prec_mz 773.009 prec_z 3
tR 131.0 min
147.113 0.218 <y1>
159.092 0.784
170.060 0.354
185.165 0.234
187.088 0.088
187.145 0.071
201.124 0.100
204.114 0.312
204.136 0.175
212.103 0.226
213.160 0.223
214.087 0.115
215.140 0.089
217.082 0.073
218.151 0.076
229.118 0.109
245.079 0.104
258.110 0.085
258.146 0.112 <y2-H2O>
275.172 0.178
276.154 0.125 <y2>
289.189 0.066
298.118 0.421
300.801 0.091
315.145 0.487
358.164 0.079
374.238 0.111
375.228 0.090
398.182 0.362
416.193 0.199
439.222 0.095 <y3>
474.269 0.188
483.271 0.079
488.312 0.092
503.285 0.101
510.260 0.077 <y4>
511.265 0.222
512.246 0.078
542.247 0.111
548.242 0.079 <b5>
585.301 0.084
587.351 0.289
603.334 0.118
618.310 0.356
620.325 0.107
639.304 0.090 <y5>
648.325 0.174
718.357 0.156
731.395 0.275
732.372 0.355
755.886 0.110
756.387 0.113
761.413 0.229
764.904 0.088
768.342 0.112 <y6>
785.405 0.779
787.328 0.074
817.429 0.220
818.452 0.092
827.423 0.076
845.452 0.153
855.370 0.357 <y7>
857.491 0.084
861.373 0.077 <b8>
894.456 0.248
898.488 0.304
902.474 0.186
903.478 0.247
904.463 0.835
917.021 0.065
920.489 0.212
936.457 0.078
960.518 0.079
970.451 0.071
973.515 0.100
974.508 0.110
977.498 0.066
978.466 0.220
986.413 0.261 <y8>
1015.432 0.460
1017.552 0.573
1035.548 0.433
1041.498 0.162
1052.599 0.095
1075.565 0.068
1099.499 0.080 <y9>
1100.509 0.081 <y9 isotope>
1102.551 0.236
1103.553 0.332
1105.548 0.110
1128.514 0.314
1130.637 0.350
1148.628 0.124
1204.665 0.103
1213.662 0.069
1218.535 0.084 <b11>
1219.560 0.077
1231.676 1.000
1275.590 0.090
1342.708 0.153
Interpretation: MTLSDPSELDELMSEEAYEK - 90%
PTMs: none | Elemental formula: C97H153N21O40S2 | Calculated monoisotopic mass: 2316.0025 Da | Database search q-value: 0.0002
Apparently also in the isolation window: ERVEAFLGAELC[Carbamidomethyl]QEAHNPIM[Oxidation]SVLGQAAK [z=4] - y2 = 218.151, y3 = 289.189, y5 = 474.269, b5 = 585.301, y6 = 587.351, b6 = 732.372, b7 = 845.452, b8 = 902.474, y9 = 920.489, b9 = 973.515, b10 = 1102.551

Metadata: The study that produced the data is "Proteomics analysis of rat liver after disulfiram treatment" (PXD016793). The specimen is from Rattus norvegicus. Sample details: strain: Sprague-Dawley; material: liver; treatment: none (standard diet alone); dose: 0 mg/kg body weight; medium: standard diet; time: 12 weeks. The digesting enzyme was trypsin. These are HCD spectra acquired on Q Exactive.